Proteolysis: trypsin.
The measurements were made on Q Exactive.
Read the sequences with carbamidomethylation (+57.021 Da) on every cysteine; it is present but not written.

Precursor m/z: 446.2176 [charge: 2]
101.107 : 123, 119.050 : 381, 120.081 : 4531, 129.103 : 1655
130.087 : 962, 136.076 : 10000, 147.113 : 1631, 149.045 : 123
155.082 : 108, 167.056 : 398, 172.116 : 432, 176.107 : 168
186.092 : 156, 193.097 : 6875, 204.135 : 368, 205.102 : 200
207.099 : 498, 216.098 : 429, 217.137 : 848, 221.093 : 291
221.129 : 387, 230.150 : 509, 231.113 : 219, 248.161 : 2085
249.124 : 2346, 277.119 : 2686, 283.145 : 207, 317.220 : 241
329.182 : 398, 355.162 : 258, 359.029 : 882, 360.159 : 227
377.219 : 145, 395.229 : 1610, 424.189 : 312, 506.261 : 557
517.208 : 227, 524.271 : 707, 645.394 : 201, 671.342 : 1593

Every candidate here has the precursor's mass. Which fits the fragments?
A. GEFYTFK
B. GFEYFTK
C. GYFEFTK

Pick C, GYFEFTK.

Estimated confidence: 98%
Peaks accounted for: 101.107 imm(K) | 120.081 imm(F) | 129.103 y1-H2O | 130.087 y1-NH3 | 136.076 imm(Y) | 147.113 y1 | 193.097 a2 | 221.093 b2 | 221.129 FT-CO internal | 230.150 y2-H2O | 231.113 FT-H2O internal | 248.161 y2 | 249.124 FT internal | 277.119 FE internal | 377.219 y3-H2O | 395.229 y3 | 424.189 FEF internal | 506.261 y4-H2O | 524.271 y4 | 671.342 y5